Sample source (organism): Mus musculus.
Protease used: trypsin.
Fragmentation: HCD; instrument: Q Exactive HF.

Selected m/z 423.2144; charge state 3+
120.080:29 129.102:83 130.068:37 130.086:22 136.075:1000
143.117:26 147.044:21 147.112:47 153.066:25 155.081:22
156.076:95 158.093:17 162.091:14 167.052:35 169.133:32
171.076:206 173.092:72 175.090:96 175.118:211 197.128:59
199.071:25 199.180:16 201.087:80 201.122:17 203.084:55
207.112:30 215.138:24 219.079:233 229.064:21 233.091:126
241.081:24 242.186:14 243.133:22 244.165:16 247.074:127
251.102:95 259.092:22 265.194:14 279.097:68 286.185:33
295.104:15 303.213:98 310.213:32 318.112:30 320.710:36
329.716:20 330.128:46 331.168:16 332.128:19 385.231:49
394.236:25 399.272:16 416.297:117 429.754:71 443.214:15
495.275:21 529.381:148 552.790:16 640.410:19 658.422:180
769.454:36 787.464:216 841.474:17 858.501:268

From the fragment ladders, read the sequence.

Neutral mass 1266.621 Da (precursor m/z 423.2144, 3+).

y series (read from the C-terminus; start 19.018, water plus a proton):
y1 175.118: +156.100 = R
y2 303.213: +128.095 = K
y3 416.297: +113.084 = L/I
y4 529.381: +113.084 = L/I
y5 658.422: +129.041 = E
y6 787.464: +129.042 = E
y7 858.501: +71.037 = A
From the final y ion to the full peptide (MH+): 409.13 = an unread stretch

What the steps support is [409.13 Da]AEELLKR; they leave the rest open. I and L are not distinguished.

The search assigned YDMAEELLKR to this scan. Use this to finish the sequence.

409.13 Da is YDM, whose residues add up to 409.131.
The whole peptide comes to 1266.628 Da, against 1266.621 measured.

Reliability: 99%
Interpreted peaks: {"175.12": "y1+ +R", "303.21": "y2+ +K", "416.30": "y3+ +L", "529.38": "y4+ +L", "265.19": "y4++", "658.42": "y5+ +E", "329.72": "y5++", "787.46": "y6+ +E", "394.24": "y6++", "858.50": "y7+ +A", "429.75": "y7++", "495.28": "y8++ +M", "552.79": "y9++ +D", "279.10": "b2+ +YD", "158.09": "y1-NH3+", "286.19": "y2-NH3+", "399.27": "y3-NH3+", "640.41": "y5-H2O+", "320.71": "y5-H2O++", "769.45": "y6-H2O+", "385.23": "y6-H2O++", "841.47": "y7-NH3+", "251.10": "a2+", "173.09": "internal AE-CO", "175.09": "internal MA-CO", "201.09": "internal AE", "203.08": "internal MA", "215.14": "internal EL-CO", "219.08": "internal DM-CO", "241.08": "internal EE-H2O", "242.19": "internal LK", "243.13": "internal EL", "247.07": "internal DM", "259.09": "internal EE", "318.11": "internal DMA", "330.13": "internal AEE", "332.13": "internal MAE", "443.21": "internal AEEL", "136.08": "immonium Y"}